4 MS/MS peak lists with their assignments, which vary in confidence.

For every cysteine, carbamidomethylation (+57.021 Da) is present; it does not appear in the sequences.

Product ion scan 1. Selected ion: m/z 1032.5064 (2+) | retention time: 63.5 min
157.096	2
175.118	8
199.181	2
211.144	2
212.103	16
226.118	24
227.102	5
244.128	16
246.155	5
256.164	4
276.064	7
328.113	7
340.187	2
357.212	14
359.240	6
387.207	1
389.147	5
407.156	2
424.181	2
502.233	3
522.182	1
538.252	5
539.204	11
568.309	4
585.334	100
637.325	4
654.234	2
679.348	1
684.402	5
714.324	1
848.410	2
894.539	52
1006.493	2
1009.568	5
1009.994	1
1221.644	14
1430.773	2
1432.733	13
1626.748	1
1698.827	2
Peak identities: {"175.118": "y1 +R", "246.155": "y2 +A", "359.240": "y3 +I", "585.334": "y5 +PE", "684.402": "y6 +V", "894.539": "y8 +PL", "1009.568": "y9 +D", "1221.644": "y11 +PD", "1432.733": "y13 +PN", "244.128": "b2 +(+43.01)-SL", "357.212": "b3 +L", "568.309": "y5-NH3", "226.118": "b2-H2O", "211.144": "PL internal", "212.103": "PN internal", "227.102": "PE internal", "276.064": "CD internal", "328.113": "PDD internal", "340.187": "PEI internal", "387.207": "LLC internal", "389.147": "LCD internal", "424.181": "DPNP internal", "502.233": "LLCD internal", "538.252": "PDDPL internal", "539.204": "PNPDD internal"}
Putative peptide: (+43.01)-SLLCDPNPDDPLVPEIAR
How sure: 99%
PTMs: carbamylation on the N-terminus
Residues whose order the peaks leave open: S1-L2, C4-D5, P6-N7, P8-D9, P11-L12, P14-E15

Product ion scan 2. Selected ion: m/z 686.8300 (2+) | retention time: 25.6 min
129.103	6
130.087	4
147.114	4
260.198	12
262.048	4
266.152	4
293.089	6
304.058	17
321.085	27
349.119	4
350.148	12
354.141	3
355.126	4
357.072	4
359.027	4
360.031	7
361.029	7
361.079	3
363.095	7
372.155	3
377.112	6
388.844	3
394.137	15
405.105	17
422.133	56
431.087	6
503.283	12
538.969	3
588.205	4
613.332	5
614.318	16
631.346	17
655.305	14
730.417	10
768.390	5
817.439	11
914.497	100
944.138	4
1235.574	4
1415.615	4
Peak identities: {"147.114": "y1 +K", "260.198": "y2 +I", "503.283": "y4 +QD", "631.346": "y5 +Q", "730.417": "y6 +V", "817.439": "y7 +S", "914.497": "y8 +P", "129.103": "y1-H2O", "130.087": "y1-NH3", "613.332": "y5-H2O", "614.318": "y5-NH3", "372.155": "QQD internal", "655.305": "PSVQQD internal"}
Putative peptide: (+43.01)-WNDPSVQQDIK
How sure: 99%
PTMs: carbamylation on the N-terminus
Organism: Homo sapiens
Residues whose order the peaks leave open: W1-D3, Q8-D9

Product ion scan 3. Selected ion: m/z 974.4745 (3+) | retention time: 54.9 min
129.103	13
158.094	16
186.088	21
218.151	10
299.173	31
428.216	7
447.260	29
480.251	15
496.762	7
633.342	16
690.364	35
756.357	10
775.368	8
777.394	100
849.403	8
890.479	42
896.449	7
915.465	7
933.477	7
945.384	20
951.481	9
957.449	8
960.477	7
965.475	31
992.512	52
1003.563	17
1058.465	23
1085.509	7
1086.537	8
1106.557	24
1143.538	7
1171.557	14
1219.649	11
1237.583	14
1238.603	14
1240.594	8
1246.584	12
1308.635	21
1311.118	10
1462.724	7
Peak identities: {"218.151": "y2 +AK", "480.251": "y4 +FD", "992.512": "y9", "496.762": "y9^2+", "1106.557": "y10 +N", "1237.583": "y11 +M", "1308.635": "y12 +A", "965.475": "b18^2+", "129.103": "y1-H2O", "777.394": "y7-NH3", "299.173": "QVA internal"}
Putative peptide: TDTERLIGDAAKN(+0.98)QVAMNPTNTVFDAK
How sure: 40%
Alternative assignments: TDTERLIGDAAKNQ(+0.98)VAMNPTNTVFDAK - 15%
The site of the modification is ambiguous.

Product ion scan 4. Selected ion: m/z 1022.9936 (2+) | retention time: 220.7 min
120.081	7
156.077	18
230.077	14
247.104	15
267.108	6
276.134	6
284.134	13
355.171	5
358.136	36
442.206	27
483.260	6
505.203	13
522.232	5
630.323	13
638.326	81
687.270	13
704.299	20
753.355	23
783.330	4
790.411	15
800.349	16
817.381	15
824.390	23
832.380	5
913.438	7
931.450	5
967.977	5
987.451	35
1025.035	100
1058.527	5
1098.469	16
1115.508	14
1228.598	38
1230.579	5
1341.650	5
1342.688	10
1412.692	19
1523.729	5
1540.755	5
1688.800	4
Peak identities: {"156.077": "y1 +H", "284.134": "y2 +Q", "355.171": "y3 +A", "442.206": "y4 +S", "638.326": "y6 +PV", "753.355": "y7 +D", "824.390": "y8 +A", "987.451": "y9 +Y", "1115.508": "y10 +Q", "1228.598": "y11 +L", "1540.755": "y14 +QAL", "230.077": "b2 +NN(+0.98)", "358.136": "b3 +Q", "505.203": "b4 +F", "704.299": "b6 +QA", "817.381": "b7 +L", "1058.527": "b9 +LQ", "267.108": "y2-NH3", "1098.469": "y10-NH3", "1523.729": "y14-NH3", "687.270": "b6-NH3", "800.349": "b7-NH3", "913.438": "b8-NH3", "276.134": "QF internal", "483.260": "PVSAQ internal", "120.081": "immonium F"}
Putative peptide: NN(+0.98)QFQALLQYADPVSAQH
How sure: 60%
Alternative assignments: N(+0.98)NQFQALLQYADPVSAQH - 35%
The site of the modification is ambiguous.
Organism: Homo sapiens

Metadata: The sample was sourced from Homo sapiens. Fragmentation | HCD.